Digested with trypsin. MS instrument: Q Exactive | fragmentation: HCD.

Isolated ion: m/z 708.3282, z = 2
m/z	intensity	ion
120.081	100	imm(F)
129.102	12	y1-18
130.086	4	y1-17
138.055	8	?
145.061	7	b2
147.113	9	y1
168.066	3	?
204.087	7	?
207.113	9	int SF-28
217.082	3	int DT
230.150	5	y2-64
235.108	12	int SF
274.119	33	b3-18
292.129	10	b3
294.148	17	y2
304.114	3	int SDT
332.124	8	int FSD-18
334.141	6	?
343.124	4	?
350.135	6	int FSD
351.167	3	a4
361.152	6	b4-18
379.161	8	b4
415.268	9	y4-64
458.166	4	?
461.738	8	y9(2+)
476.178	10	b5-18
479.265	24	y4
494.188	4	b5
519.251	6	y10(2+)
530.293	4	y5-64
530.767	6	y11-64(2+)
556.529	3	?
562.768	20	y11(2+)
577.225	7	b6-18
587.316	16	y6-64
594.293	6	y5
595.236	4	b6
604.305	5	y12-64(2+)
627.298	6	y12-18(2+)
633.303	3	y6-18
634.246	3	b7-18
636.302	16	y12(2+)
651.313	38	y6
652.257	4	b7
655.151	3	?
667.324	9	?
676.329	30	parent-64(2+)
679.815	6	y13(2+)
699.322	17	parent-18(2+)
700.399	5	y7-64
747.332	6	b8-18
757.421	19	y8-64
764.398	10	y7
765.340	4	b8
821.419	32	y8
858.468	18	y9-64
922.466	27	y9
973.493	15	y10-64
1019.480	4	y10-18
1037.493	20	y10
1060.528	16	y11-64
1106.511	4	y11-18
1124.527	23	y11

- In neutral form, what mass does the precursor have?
  Applying (m/z − 1.00728) × 2 yields 1414.642 Da.

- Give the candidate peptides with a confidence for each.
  {"GSFSDTGLGDGKM[Oxidation]K": "confident, 99%"}

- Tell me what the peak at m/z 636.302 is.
  The signal at m/z 636.302 corresponds to y12(2+), namely the last 12 residues (FSDTGLGDGKMK), charge 2+.

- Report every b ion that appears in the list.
  b2, b3, b4, b5, b6, b7 and b8.